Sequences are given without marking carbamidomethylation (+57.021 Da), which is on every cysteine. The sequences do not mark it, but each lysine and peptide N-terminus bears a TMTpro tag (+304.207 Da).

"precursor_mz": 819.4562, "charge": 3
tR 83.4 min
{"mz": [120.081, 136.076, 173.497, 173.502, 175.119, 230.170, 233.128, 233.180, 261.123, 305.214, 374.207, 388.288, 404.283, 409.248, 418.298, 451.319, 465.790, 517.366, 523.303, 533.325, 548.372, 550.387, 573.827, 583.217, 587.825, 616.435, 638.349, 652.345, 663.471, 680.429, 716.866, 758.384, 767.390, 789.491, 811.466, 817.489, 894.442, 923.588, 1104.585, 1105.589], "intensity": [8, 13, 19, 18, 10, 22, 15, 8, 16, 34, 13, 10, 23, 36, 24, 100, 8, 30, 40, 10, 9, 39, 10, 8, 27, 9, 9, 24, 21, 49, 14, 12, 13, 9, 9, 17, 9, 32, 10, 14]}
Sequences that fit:
1. VIYHLDEEETPYLVK (0.99)
Elemental formula: C102[13C]14H180N20[15N]4O33 | Mass error: -1.1 ppm | Share of listed intensity explained: 73% | Backbone bonds with an ion: 13 of 14 | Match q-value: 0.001 | Measured neutral mass: 2455.347 Da | Stretches of unproven order: P11-Y12
Fragment ions: Y immonium (136.076), internal-PY-CO (233.128), internal-PY (261.123), intact tag (305.214), internal-PYL (374.207), b1 (404.283), b4++ (409.248), y1 (451.319), b5++ (465.790), b2 (517.366), b6++ (523.303), y2 (550.387), b7++ (587.825), b8++ (652.345), y3 (663.471), b3 (680.429), b9++ (716.866), b10-H2O++ (758.384), b10++ (767.390), a4 (789.491), b4 (817.489), y5 (923.588)

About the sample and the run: This one is from Rattus norvegicus. Sample details: material: whole brain. Proteolytic enzyme: trypsin. Mass spectrometer: Orbitrap Fusion. Fragmentation method: HCD.